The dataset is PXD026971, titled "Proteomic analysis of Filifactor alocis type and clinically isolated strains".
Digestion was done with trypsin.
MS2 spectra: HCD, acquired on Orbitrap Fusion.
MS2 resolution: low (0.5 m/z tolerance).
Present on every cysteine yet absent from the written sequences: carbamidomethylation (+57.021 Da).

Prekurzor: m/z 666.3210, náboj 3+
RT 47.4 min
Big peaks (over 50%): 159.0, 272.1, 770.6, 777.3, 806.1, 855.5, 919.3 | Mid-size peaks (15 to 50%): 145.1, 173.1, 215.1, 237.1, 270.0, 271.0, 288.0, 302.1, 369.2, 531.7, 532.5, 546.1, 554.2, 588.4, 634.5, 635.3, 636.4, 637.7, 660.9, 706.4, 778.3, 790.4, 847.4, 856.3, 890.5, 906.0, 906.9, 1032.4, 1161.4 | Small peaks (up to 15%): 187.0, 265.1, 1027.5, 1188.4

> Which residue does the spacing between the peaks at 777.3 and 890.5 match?
The step is 113.2; leucine or isoleucine (L/I) has residue mass 113.1 and matches it.

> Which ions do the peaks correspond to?
159.0	Imm-W
270.0	b2-H2O
272.1	y2
288.0	b2
369.2	b3-H2O
554.2	b9(2+)
637.7	b11-NH3(2+) or b11-H2O(2+)
706.4	y6
770.6	y13(2+)
777.3	y7
778.3	y7 13C
806.1	y14(2+)
855.5	y15(2+)
890.5	y8
906.0	y16(2+)
1027.5	y9

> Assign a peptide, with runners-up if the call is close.
  WTVATNHCHLAAAYEPR [0.99]

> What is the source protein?
N-acetyl-gamma-glutamyl-phosphate reductase (argC, D6GTX7), residues 289 to 305.

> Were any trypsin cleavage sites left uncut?
No.

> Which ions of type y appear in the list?
y2, y6, y7, y8, y9, y13, y14, y15 and y16.